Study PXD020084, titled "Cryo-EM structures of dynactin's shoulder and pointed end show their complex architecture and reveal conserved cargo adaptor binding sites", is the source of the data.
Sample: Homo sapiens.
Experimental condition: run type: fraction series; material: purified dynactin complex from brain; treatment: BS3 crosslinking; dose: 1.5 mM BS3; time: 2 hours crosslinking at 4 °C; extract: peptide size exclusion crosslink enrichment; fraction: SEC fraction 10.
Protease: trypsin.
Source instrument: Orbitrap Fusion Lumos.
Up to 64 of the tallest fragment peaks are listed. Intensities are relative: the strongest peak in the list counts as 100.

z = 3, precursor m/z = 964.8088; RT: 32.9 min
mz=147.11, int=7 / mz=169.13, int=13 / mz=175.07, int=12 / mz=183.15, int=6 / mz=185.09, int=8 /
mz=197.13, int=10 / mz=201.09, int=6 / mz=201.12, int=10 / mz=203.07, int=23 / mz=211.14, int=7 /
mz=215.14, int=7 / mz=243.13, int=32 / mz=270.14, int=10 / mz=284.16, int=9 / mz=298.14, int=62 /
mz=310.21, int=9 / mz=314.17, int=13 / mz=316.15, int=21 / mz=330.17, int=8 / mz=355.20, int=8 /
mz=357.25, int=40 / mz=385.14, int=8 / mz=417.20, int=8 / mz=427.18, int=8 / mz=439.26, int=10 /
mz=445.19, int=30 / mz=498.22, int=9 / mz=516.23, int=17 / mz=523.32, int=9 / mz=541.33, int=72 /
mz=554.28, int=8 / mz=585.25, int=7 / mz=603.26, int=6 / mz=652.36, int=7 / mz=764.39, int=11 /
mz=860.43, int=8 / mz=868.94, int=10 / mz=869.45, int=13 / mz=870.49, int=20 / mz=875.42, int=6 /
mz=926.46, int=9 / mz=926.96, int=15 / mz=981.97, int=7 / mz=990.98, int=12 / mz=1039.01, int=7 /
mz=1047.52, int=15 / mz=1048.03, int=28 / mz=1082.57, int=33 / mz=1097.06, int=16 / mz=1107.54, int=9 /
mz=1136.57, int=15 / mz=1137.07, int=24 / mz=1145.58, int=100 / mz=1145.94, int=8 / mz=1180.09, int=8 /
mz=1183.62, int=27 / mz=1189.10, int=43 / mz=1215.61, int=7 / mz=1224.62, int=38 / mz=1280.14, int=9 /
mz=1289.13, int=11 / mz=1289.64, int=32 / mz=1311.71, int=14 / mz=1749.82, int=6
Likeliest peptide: DSLEASPVLEDNSSHKTPDSLEPSPLK, 0.99
Molecular formula: C123H198N32O48 | Calculated monoisotopic mass: 2891.4036 Da | Precursor mass error: +0.3 ppm | Cleavages seen: 17 of 26
Fragment ions: 147.11 y1, 169.13 internal-PV-CO, 175.07 a2, 183.15 internal-PL-CO, 185.09 internal-SP, 197.13 internal-PV, 201.09 internal-EA, 201.12 internal-SL, 203.07 b2, 211.14 internal-PL, 215.14 internal-LE-CO, 243.13 internal-LE, 284.16 internal-SPV, 298.14 b3-H2O, 310.21 internal-PVL, 314.17 internal-LEA, 316.15 b3, 330.17 internal-SLE, 355.20 internal-ASPV, 357.25 y3, 417.20 a4, 427.18 b4-H2O, 439.26 internal-PVLE, 445.19 b4, 498.22 b5-H2O, 516.23 b5, 523.32 y5-H2O, 541.33 y5, 554.28 internal-PVLED, 585.25 b6-H2O, 603.26 b6, 652.36 y6-H2O, 860.43 y16-NH3++, 868.94 y16++, 869.45 y16++ isotope, 870.49 y8, 926.46 y17++, 926.96 y17++ isotope, 981.97 y18-H2O++, 990.98 y18++, 1039.01 y19-NH3++, 1047.52 y19++, 1048.03 y19++ isotope, 1082.57 y10, 1097.06 y20++, 1136.57 y21-H2O++, 1137.07 y21-NH3++, 1145.58 y21++, 1180.09 y22-H2O++, 1183.62 y11, 1189.10 y22++, 1215.61 y23-H2O++, 1224.62 y23++, 1280.14 y24-H2O++, 1289.13 y24++, 1289.64 y24++ isotope, 1311.71 y12